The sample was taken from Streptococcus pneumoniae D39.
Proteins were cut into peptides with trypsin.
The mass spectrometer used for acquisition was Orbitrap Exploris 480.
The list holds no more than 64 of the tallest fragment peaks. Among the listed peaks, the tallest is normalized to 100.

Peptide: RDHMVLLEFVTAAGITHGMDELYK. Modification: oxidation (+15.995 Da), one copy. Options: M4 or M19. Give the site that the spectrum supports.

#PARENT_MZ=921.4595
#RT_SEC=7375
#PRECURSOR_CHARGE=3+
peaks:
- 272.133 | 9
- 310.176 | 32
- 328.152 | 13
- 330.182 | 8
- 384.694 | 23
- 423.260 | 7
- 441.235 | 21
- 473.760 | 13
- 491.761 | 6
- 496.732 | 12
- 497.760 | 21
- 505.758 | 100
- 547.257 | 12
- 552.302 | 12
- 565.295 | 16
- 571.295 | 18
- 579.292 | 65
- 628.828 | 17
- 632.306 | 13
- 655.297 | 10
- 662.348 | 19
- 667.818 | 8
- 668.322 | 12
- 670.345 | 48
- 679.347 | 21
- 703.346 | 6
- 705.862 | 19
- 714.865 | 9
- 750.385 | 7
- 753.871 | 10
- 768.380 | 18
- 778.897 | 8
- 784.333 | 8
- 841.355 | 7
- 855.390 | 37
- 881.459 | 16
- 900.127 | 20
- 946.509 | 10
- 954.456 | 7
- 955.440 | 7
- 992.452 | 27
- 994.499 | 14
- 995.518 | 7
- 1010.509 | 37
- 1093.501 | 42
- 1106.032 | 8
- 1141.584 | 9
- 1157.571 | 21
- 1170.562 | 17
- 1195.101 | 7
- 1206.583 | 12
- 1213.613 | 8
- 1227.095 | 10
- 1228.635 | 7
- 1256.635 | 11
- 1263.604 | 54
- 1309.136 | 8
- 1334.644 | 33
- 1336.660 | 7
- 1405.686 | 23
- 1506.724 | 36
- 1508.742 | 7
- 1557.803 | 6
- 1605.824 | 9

It is on M4, making the peptide RDHM[+15.9949]VLLEFVTAAGITHGMDELYK. What is seen for b(8) 2+ at 505.758, b(9) 2+ at 579.292 and y(11) at 1263.604 fits M4 and does not fit M19.

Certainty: 0.99
Identified fragments: 310.176 y(2) +YK; 423.260 y(3) +L; 552.302 y(4) +E; 855.390 y(7) +GMD; 992.452 y(8) +H; 496.732 y(8) 2+; 1093.501 y(9) +T; 547.257 y(9) 2+; 1206.583 y(10) +I; 1263.604 y(11) +G; 632.306 y(11) 2+; 1334.644 y(12) +A; 667.818 y(12) 2+; 1405.686 y(13) +A; 703.346 y(13) 2+; 1506.724 y(14) +T; 753.871 y(14) 2+; 272.133 b(2) +RD; 655.297 b(5) +HM[+15.9949]V; 328.152 b(5) 2+; 768.380 b(6) +L; 384.694 b(6) 2+; 881.459 b(7) +L; 441.235 b(7) 2+; 1010.509 b(8) +E; 505.758 b(8) 2+; 1157.571 b(9) +F; 579.292 b(9) 2+; 1256.635 b(10) +V; 628.828 b(10) 2+; 679.347 b(11) 2+ +T; 714.865 b(12) 2+ +A; 750.385 b(13) 2+ +A; 778.897 b(14) 2+ +G; 1106.032 b(20) 2+; 1170.562 b(21) 2+ +E; 1227.095 b(22) 2+ +L; 946.509 b(8)-CH4SO; 670.345 b(11)-H2O 2+; 705.862 b(12)-H2O 2+; 900.127 prec-CH4SO 3+; 668.322 y(12) 2+ isotope